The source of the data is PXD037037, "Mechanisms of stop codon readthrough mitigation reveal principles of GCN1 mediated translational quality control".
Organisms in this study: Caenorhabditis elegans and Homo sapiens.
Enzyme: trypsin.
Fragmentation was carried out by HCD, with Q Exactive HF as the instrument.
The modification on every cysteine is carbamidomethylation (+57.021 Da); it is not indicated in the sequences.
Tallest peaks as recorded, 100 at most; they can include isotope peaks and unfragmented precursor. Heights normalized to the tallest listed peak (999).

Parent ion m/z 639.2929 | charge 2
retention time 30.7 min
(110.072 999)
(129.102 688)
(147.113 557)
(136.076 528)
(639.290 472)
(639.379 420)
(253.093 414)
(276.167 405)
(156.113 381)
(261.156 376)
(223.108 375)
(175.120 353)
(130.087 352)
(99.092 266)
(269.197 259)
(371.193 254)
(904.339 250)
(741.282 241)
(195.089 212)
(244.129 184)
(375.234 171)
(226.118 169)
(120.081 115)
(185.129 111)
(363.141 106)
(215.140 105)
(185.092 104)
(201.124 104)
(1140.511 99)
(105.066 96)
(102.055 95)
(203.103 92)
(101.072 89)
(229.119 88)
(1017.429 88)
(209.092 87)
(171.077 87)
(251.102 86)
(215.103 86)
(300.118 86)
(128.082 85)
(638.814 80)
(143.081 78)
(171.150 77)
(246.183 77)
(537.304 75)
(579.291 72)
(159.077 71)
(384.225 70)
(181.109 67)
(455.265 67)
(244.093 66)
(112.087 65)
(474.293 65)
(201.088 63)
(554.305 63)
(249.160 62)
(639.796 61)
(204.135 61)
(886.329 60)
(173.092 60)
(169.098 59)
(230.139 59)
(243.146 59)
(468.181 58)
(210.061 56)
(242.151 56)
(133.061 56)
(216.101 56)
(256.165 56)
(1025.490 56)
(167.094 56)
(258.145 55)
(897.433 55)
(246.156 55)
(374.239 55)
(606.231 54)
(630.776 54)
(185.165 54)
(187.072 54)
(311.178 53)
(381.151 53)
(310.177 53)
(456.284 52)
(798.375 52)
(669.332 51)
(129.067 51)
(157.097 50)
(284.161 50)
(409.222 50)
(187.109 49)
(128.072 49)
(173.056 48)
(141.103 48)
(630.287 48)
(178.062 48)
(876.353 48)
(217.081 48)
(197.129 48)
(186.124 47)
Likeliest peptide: HDQSASDYLNK
Assignment confidence: 0.99
Elemental formula: C53H80N16O21
Precursor error: +2.2 ppm
Explained intensity: 45%
Backbone bonds with an ion: 8 of 10
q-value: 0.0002
Measured neutral mass: 1276.571 Da
Order not fixed by the main ion series: A5-D7
What each peak is:
110.072,imm(H)
129.102,y1-H2O+
147.113,y1+
136.076,imm(Y)
639.290,precursor++
253.093,b2+
261.156,y2+
130.087,y1-NH3+
904.339,b8+
741.282,b7+
244.129,y2-NH3+
363.141,b3-H2O+
1140.511,y10+
101.072,imm(Q)
1017.429,b9+
537.304,y4+
639.796,precursor++ 13C
886.329,b8-H2O+
243.146,y2-H2O+
468.181,b4+
1025.490,y9+
897.433,y8+
374.239,y3+
630.776,precursor-NH3++
381.151,b3+
630.287,precursor-H2O++
876.353,a8+